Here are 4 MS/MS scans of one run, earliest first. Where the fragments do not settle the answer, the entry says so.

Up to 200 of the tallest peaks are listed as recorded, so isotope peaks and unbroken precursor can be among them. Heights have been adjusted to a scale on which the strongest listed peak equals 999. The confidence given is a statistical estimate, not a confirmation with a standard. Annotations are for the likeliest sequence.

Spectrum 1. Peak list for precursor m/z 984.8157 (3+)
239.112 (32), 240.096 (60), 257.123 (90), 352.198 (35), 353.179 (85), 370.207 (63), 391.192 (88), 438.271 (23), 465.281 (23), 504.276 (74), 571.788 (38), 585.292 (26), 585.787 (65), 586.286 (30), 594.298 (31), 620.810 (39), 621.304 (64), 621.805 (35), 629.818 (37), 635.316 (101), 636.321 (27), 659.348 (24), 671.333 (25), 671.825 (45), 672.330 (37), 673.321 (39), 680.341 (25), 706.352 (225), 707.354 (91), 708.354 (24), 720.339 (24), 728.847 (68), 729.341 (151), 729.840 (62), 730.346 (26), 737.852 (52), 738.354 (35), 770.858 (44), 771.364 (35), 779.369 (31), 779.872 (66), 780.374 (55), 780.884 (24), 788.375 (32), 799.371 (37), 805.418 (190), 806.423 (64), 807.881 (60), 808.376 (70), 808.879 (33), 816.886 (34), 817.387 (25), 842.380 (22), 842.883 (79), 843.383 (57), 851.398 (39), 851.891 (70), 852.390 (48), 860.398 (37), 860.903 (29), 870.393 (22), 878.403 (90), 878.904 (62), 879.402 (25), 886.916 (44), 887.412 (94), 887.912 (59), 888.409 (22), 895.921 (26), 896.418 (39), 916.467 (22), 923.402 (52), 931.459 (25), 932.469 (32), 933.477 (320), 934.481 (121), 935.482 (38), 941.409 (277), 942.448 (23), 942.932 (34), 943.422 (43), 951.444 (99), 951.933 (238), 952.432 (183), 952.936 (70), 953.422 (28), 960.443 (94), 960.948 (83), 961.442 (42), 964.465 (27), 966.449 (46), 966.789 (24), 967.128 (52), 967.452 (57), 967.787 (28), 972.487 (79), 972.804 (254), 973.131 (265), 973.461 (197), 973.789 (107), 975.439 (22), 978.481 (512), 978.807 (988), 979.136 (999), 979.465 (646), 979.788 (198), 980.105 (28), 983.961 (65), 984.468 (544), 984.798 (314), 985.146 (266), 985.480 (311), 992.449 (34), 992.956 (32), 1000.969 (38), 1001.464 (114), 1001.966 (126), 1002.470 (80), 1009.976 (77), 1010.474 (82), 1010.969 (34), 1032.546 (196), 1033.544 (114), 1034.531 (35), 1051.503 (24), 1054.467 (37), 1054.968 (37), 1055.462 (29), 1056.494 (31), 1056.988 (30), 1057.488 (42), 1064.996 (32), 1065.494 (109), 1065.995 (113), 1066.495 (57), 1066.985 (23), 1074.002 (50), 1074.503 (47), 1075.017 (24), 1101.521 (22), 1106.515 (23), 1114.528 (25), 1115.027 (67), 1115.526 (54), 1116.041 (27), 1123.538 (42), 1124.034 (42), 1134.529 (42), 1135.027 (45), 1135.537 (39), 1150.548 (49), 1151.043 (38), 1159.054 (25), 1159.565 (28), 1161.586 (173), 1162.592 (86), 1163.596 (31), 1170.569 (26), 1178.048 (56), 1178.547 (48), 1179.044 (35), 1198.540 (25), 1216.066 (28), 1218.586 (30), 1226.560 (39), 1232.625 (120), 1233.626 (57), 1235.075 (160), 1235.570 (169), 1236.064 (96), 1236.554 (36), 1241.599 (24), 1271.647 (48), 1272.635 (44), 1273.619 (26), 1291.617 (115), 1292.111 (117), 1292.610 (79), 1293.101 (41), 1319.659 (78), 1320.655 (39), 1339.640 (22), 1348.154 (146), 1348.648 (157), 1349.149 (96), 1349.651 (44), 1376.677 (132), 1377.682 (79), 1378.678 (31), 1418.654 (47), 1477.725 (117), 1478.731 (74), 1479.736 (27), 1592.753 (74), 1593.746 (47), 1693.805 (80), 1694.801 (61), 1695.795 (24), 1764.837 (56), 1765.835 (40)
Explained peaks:
391.192	y3 +SER
504.276	y4 +L
635.316	y5 +M
706.352	y6 +A
805.418	y7 +V
933.477	y8 +Q
1032.546	y9 +V
1161.586	y10 +E
1232.625	y11 +A
1319.659	y12 +S
1376.677	y13 +G
1477.725	y14 +T
1592.753	y15 +D
1693.805	y16 +T
1764.837	y17 +A
951.444	y18^2 +H
1134.529	y21^2 +HQT
1178.048	y22^2 +S
1235.075	y23^2 +N
1291.617	y24^2 +I
1348.154	y25^2 +L
257.123	b2 +QQ
370.207	b3 +L
594.298	b10^2
629.818	b11^2 +A
680.341	b12^2 +T
737.852	b13^2 +D
788.375	b14^2 +T
816.886	b15^2 +G
860.398	b16^2 +S
895.921	b17^2 +A
960.443	b18^2 +E
1009.976	b19^2 +V
1074.002	b20^2 +Q
1123.538	b21^2 +V
1159.054	b22^2 +A
942.448	y18-H2O^2
942.932	y18-NH3^2
1226.560	y23-NH3^2
1339.640	y25-NH3^2
239.112	b2-H2O
240.096	b2-NH3
352.198	b3-H2O
353.179	b3-NH3
465.281	b4-H2O
1170.569	b10-NH3
585.292	b10-H2O^2
585.787	b10-NH3^2
1241.599	b11-NH3
620.810	b11-H2O^2
621.304	b11-NH3^2
671.333	b12-H2O^2
671.825	b12-NH3^2
728.847	b13-H2O^2
729.341	b13-NH3^2
779.369	b14-H2O^2
807.881	b15-H2O^2
808.376	b15-NH3^2
851.398	b16-H2O^2
851.891	b16-NH3^2
886.916	b17-H2O^2
887.412	b17-NH3^2
951.933	b18-NH3^2
1000.969	b19-H2O^2
1001.464	b19-NH3^2
1064.996	b20-H2O^2
1065.494	b20-NH3^2
1114.528	b21-H2O^2
1115.027	b21-NH3^2
1150.548	b22-NH3^2
1216.066	b23-NH3^2
978.481	precursor-H2O^3
586.286	b10-NH3^2 M+1
621.805	b11-NH3^2 M+1
636.321	y5 M+1
672.330	b12-NH3^2 M+1
707.354	y6 M+1
708.354	y6 M+2
729.840	b13-NH3^2 M+1
730.346	b13-NH3^2 M+2
738.354	b13^2 M+1
779.872	b14-H2O^2 M+1
780.374	b14-H2O^2 M+2
806.423	y7 M+1
808.879	b15-NH3^2 M+1
817.387	b15^2 M+1
852.390	b16-NH3^2 M+1
860.903	b16^2 M+1
887.912	b17-NH3^2 M+1
888.409	b17-NH3^2 M+2
896.418	b17^2 M+1
934.481	y8 M+1
935.482	y8 M+2
952.432	b18-NH3^2 M+1
952.936	b18-NH3^2 M+2
960.948	b18^2 M+1
961.442	b18^2 M+2
978.807	precursor-H2O^3 M+1
979.136	precursor-H2O^3 M+2
979.465	precursor-H2O^3 M+3
1001.966	b19-NH3^2 M+1
1002.470	b19-NH3^2 M+2
1010.474	b19^2 M+1
1010.969	b19^2 M+2
1033.544	y9 M+1
1065.995	b20-NH3^2 M+1
1066.495	b20-NH3^2 M+2
1074.503	b20^2 M+1
1115.526	b21-NH3^2 M+1
1124.034	b21^2 M+1
1135.027	y21^2 M+1
1135.537	y21^2 M+2
1151.043	b22-NH3^2 M+1
1159.565	b22^2 M+1
1162.592	y10 M+1
1163.596	y10 M+2
1178.547	y22^2 M+1
1179.044	y22^2 M+2
1233.626	y11 M+1
1235.570	y23^2 M+1
1236.064	y23^2 M+2
1292.111	y24^2 M+1
1292.610	y24^2 M+2
1293.101	y24^2 M+3
1320.655	y12 M+1
1348.648	y25^2 M+1
1349.149	y25^2 M+2
1349.651	y25^2 M+3
1377.682	y13 M+1
1378.678	y13 M+2
1478.731	y14 M+1
1479.736	y14 M+2
1593.746	y15 M+1
1694.801	y16 M+1
1695.795	y16 M+2
1765.835	y17 M+1
Match: QQLINSHQTHATDTGSAEVQVAMLSER selected as M+1
Chance of being right: 0.99
Monoisotopic mass: 2950.4203 Da

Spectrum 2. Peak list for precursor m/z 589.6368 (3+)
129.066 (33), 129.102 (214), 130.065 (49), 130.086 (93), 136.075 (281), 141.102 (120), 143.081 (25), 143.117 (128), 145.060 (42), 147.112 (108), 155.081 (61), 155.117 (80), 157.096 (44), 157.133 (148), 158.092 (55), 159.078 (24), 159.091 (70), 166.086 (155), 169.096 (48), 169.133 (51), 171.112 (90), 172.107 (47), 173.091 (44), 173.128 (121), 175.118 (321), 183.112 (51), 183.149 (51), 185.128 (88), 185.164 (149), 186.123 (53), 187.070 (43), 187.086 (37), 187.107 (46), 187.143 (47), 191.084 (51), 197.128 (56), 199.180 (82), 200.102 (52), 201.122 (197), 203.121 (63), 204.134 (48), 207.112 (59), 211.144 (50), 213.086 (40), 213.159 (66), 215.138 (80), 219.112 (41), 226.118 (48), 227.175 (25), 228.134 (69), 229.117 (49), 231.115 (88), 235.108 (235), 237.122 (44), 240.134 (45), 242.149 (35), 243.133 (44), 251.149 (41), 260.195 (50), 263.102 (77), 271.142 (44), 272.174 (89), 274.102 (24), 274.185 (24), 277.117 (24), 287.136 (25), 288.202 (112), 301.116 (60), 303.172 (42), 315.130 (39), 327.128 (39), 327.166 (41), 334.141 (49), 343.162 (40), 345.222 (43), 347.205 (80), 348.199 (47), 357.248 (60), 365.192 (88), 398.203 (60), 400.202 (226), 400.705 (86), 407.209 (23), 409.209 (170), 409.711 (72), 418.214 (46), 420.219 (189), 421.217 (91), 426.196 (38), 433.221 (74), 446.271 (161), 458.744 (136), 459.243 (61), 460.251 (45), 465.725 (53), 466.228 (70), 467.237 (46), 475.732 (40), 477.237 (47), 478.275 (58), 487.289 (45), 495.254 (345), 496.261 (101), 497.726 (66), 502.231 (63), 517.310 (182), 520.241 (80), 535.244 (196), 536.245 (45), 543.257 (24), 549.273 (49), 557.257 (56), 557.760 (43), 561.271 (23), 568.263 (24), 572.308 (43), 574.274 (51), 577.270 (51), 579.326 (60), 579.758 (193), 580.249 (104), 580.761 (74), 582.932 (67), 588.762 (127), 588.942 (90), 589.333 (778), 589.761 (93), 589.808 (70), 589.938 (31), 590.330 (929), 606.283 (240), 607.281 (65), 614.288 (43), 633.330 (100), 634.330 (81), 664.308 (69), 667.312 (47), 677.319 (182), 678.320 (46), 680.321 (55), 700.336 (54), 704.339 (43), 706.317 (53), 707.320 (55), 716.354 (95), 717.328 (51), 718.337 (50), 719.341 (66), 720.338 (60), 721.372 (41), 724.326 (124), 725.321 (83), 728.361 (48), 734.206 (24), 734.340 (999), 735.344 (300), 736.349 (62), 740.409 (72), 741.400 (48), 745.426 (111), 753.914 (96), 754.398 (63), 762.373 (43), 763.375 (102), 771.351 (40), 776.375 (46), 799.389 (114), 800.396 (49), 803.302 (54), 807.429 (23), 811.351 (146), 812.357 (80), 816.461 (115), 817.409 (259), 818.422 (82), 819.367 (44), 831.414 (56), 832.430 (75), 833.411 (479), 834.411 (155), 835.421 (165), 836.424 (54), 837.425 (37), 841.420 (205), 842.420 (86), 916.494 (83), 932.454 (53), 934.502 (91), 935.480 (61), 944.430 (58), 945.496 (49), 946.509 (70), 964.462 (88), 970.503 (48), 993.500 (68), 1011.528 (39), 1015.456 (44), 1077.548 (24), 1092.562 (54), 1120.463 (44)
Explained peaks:
175.118	y1 +R
420.219	y4 +SAS
535.244	y5 +D
606.283	y6 +A
677.319	y7 +A
734.340	y8 +G
833.411	y9 +V
334.141	b2 +M(ox)K(cm)
520.241	b4 +SV
633.330	b5 +I
835.421	b7 +TT
418.214	b7^2
158.092	y1-NH3
502.231	b4-H2O
817.409	b7-H2O
409.209	b7-H2O^2
458.744	b8-H2O^2
572.308	b11-H2O^2
807.429	a7
200.102	internal-GAA
228.134	internal-VGA
274.102	internal-ADS
315.130	internal-GAAD
409.711	b7-H2O^2 M+1
459.243	b8-H2O^2 M+1
536.245	y5 M+1
607.281	y6 M+1
634.330	b5 M+1
678.320	y7 M+1
735.344	y8 M+1
736.349	y8 M+2
834.411	y9 M+1
836.424	b7 M+1
837.425	b7 M+2
Match: M(ox)K(cm)SVITTVVGAADSASR
Chance of being right: 0.70

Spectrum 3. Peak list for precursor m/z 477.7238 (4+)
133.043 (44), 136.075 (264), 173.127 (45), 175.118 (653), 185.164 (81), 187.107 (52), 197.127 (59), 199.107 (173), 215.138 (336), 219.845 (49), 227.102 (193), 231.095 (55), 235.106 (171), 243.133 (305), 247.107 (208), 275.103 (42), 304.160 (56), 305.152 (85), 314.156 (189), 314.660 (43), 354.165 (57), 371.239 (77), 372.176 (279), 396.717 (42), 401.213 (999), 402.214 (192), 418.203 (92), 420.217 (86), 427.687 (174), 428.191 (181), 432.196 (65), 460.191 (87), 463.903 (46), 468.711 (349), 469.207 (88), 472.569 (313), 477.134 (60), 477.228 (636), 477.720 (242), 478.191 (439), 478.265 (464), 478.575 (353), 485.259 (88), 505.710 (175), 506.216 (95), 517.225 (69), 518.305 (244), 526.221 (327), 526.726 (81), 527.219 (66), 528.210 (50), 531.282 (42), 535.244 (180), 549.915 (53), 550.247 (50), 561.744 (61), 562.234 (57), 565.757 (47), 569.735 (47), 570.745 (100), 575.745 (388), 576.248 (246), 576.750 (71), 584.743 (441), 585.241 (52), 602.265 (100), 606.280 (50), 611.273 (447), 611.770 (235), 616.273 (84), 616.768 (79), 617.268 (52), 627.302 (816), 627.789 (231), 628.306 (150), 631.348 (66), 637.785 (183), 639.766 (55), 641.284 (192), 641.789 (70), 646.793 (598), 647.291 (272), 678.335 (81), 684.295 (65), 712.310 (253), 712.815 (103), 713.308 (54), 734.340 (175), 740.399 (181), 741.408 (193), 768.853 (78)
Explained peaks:
175.118	y1 +R
304.160	y2 +E
401.213	y3 +P
627.302	y5 +PE
314.156	y5^2
526.221	y9^2
611.273	y11^2 +AV
646.793	y12^2 +A
712.310	y13^2 +M
768.853	y14^2 +L
243.133	b2 +IE
372.176	b3 +E
485.259	b4 +L
305.152	y5-H2O^2
602.265	y11-H2O^2
637.785	y12-H2O^2
354.165	b3-H2O
215.138	a2
477.720	precursor^4
199.107	internal-PE-CO
227.102	internal-PE
314.660	y5^2 M+1
402.214	y3 M+1
526.726	y9^2 M+1
611.770	y11^2 M+1
628.306	y5 M+1
647.291	y12^2 M+1
712.815	y13^2 M+1
Match: IEELMAAVDASIPEPER with a calcium ion in place of two protons (+37.947 Da); the site is not settled
Chance of being right: 0.90

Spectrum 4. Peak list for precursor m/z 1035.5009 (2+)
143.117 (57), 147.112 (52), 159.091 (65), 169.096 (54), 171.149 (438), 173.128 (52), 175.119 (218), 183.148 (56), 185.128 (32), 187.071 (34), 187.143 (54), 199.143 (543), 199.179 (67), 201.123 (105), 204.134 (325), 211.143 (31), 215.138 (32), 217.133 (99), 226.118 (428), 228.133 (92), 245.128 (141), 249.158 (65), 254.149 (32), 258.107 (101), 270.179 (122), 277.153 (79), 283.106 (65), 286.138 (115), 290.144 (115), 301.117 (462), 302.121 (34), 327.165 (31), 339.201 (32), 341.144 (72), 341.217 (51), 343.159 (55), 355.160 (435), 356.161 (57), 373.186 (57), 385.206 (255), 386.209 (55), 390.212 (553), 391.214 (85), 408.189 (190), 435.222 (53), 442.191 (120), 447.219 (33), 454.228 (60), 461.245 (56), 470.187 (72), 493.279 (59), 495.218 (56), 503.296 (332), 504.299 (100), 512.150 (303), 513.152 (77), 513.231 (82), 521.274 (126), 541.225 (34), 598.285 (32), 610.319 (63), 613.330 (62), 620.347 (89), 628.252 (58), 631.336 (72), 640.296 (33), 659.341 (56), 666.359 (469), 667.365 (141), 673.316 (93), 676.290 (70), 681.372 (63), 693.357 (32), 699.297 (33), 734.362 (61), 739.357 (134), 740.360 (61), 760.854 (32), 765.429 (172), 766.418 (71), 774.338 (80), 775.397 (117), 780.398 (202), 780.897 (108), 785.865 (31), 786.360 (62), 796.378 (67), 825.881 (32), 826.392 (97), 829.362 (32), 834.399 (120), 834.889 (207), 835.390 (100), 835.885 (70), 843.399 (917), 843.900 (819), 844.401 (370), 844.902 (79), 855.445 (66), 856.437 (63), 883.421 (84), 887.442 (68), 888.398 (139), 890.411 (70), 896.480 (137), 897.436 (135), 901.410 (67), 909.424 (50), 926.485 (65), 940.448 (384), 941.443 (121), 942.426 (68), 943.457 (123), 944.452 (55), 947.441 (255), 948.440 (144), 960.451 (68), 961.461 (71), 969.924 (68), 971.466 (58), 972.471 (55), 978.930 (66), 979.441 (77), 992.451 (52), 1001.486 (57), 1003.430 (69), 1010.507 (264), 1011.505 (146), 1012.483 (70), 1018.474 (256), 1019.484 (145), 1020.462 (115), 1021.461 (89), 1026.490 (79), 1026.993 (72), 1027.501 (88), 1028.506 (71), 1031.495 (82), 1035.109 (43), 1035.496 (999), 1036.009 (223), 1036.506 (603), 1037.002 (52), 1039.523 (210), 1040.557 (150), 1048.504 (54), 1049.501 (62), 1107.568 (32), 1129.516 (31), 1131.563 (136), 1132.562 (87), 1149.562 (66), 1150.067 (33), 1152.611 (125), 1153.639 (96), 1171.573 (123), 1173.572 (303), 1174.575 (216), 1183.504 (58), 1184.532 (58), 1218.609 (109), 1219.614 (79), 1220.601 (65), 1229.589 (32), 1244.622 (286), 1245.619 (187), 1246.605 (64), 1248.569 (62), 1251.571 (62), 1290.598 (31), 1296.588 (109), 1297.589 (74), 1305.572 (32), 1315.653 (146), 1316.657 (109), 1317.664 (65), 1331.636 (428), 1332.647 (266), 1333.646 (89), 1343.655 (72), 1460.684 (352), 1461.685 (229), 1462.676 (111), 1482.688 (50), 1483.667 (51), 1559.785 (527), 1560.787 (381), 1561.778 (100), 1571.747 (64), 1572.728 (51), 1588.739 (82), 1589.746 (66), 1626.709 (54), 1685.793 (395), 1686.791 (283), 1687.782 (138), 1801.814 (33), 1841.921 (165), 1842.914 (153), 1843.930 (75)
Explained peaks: no ion series assigned
Match: no peptide assigned

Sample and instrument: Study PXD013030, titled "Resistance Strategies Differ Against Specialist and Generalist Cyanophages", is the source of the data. Conditions of this sample: organism: Synechococcus; treatment: cyanophage infection. Cleavage enzyme: trypsin. The peptide ions were fragmented by HCD; the mass spectrometer was Q Exactive.